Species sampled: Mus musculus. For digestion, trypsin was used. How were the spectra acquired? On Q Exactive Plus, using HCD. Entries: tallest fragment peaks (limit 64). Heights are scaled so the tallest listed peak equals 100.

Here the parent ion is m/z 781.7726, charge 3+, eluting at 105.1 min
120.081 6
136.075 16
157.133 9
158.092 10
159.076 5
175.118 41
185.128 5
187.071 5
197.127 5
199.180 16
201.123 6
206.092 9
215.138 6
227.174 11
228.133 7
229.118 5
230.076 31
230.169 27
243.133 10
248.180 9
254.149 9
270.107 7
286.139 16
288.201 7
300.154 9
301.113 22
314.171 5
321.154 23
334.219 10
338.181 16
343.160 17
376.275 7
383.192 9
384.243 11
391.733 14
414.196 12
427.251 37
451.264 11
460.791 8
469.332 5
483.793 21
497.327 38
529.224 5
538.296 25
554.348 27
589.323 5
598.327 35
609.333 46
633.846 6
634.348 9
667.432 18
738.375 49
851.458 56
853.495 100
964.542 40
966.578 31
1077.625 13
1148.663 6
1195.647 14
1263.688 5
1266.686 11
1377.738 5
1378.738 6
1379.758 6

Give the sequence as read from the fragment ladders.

In neutral form, the 3+ precursor at m/z 781.7726 has a mass of 2342.296 Da.

y fragments, read from the C-terminus, starting with one water and one proton (19.018):
y1 175.118: +156.100 = R
y2 338.181: +163.063 = Y
y3 451.264: +113.083 = L/I
y4 538.296: +87.032 = S
y5 609.333: +71.037 = A
y6 738.375: +129.042 = E
y7 851.458: +113.083 = L/I
y8 964.542: +113.084 = L/I
y9 1077.625: +113.083 = L/I
y10 1148.663: +71.038 = A
y11 1263.688: +115.025 = D
y12 1377.738: +114.050 = N
From the end of the y ladder to the whole peptide (MH+): 965.57 = residues left unassigned

We read the b series from the N-terminus, starting from a proton (1.007):
b2 384.243: +383.236 = perhaps G + P, after taking off the terminal +229.16 (order unknown)
b3 497.327: +113.084 = L/I
b4 554.348: +57.021 = G
b5 667.432: +113.084 = L/I
b(n) 853.495: +186.063 = perhaps W, or A + D, or E + G (order unknown)
b(n) 966.578: +113.083 = L/I
b(n) 1195.647: +229.069 = perhaps D + N (order unknown)
b(n) 1266.686: +71.039 = A
b(n) 1379.758: +113.072 = L/I

Combined: (383.236 Da)LGL(186.063 Da)LNDALLLEASLYR. These steps give only the mass of each gap. L stands for leucine or isoleucine, which have the same mass.

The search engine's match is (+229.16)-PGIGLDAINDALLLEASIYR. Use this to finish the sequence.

Gap 383.236 -> (+229.16)-PG (383.237)
Gap 186.063 -> DA (186.064)
Calculated mass 2342.305 Da; observed 2342.296 Da.

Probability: 0.99
Annotation:
136.075 immonium Y
157.133 int(AI-CO)
158.092 y1-NH3
159.076 int(AS)
175.118 y1
185.128 int(AI)
187.071 int(DA)
199.180 int(LL-CO)
201.123 int(SI)
215.138 int(LE-CO)
227.174 int(LL)
228.133 int(IN)
229.118 int(LD)
230.076 int(ND)
230.169 cleaved tag
243.133 int(LE)
286.139 int(GLD)
300.154 int(LDA)
301.113 int(NDA)
314.171 int(LEA)
321.154 y2-NH3
338.181 y2
343.160 int(IND)
384.243 b2
414.196 int(DAIN)
427.251 int(LLEA)
451.264 y3
469.332 a3
497.327 b3
538.296 y4
554.348 b4
609.333 y5
667.432 b5
738.375 y6
851.458 y7
853.495 b7
964.542 y8
966.578 b8
1077.625 y9
1148.663 y10
1195.647 b10
1263.688 y11
1266.686 b11
1377.738 y12
1378.738 y12 iso1
1379.758 b12